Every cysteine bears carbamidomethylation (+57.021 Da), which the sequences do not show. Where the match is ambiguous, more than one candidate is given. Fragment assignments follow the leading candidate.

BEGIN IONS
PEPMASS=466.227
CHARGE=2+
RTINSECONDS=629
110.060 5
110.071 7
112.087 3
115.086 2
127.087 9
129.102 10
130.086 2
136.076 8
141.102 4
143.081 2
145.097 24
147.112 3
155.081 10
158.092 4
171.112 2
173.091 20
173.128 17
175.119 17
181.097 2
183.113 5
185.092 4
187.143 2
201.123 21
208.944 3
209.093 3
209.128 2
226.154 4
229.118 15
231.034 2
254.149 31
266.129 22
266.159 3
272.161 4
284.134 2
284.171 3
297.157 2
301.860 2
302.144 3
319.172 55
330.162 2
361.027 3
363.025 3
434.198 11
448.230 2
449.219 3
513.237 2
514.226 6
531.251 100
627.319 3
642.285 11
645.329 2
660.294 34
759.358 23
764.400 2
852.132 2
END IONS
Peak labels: 175.119 [y1+] | 319.172 [y3+] | 434.198 [y4+] | 531.251 [y5+] | 266.129 [y5++] | 660.294 [y6+] | 759.358 [y7+] | 173.091 [b2+] | 272.161 [b3+] | 158.092 [y1-NH3+] | 302.144 [y3-NH3+] | 209.093 [y4-NH3++] | 513.237 [y5-H2O+] | 514.226 [y5-NH3+] | 642.285 [y6-H2O+] | 155.081 [b2-H2O+] | 254.149 [b3-H2O+] | 145.097 [a2+] | 173.128 [int(TV-CO)] | 183.113 [int(TV-H2O)] | 201.123 [int(TV)] | 229.118 [int(VE)] | 330.162 [int(TVE)] | 112.087 [Imm-R-NH3]
Leading candidate: ATVEPDGSR, secure
PTMs: none
Formula: C37H62N12O16
Theoretical neutral mass: 930.4407 Da
Share of listed intensity explained: 81%
Cleavages seen: 6 of 8
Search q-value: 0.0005
Neutral mass: 930.439 Da
Residues whose order the peaks leave open: A1-T2, G7-S8

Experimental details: The proteins had been digested by trypsin. Recorded with HCD fragmentation (instrument: Q Exactive).